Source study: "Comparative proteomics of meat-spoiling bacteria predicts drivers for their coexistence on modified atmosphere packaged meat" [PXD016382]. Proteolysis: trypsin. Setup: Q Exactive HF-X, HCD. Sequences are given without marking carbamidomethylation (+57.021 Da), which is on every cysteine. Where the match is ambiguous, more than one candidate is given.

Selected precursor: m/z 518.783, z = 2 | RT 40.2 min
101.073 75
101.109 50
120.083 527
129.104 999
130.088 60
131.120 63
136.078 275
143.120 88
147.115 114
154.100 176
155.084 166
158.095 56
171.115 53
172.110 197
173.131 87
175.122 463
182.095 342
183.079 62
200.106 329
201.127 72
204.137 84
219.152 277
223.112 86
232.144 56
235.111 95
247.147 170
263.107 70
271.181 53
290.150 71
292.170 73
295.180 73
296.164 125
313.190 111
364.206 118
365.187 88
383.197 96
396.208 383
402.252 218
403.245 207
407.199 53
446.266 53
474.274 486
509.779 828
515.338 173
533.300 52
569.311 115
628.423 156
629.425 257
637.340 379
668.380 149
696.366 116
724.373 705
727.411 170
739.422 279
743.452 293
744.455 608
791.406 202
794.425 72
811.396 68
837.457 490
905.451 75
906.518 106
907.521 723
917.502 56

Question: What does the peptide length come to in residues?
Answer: Its length is 9 residues.

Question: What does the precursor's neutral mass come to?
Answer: Applying (m/z − 1.00728) × 2 yields 1035.551 Da.

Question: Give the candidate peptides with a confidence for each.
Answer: QALSYALDR
Confidence: confident

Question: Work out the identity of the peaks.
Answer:
y1: 175.122
y2: 290.150
y4: 474.274
y5: 637.340
y6: 724.373
y7: 837.457
b2: 200.106
b3: 313.190
y1-NH3: 158.095
b2-H2O: 182.095
b2-NH3: 183.079
b3-H2O: 295.180
b3-NH3: 296.164
b4-NH3: 383.197
a1: 101.073
a2: 172.110
p-H2O^2: 509.779
imm. Y: 136.078
Another precursor seems to contribute: KYDLIAVGR (2+), giving y2 232.144, b2 292.170, y4 402.252, b3 407.199, y5 515.338, y6 628.423, y7 743.452, y8 906.518